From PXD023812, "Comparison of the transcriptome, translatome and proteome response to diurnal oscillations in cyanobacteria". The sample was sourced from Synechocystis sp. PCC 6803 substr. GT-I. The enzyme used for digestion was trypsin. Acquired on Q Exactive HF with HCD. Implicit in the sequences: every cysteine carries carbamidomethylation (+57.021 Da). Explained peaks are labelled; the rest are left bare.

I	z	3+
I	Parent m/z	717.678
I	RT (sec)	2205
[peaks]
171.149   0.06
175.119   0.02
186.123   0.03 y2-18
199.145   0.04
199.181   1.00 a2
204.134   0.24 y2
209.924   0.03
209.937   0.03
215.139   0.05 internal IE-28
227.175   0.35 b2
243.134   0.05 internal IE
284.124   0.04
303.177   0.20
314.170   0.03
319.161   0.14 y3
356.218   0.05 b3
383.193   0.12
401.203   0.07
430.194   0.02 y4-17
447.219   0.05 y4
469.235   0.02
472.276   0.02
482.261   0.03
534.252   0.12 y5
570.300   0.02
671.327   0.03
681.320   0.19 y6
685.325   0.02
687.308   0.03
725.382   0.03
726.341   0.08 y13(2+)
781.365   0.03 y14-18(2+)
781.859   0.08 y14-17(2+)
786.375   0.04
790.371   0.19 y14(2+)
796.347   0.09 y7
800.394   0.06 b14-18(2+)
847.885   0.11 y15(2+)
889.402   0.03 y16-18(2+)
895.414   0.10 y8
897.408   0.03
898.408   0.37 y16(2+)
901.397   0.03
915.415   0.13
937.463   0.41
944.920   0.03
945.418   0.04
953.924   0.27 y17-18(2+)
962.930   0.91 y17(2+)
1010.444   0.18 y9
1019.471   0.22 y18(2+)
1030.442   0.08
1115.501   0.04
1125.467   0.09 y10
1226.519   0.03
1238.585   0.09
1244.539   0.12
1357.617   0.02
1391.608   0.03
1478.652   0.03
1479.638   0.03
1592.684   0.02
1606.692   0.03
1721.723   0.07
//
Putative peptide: IIETDQGRLN[Deamidated]DVDFSQDGK, probability 99%
Modifications: deamidation on N10; Share of listed intensity explained: 70%; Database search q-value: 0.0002; Order not shown by the fragments: G7-L9, G18-K19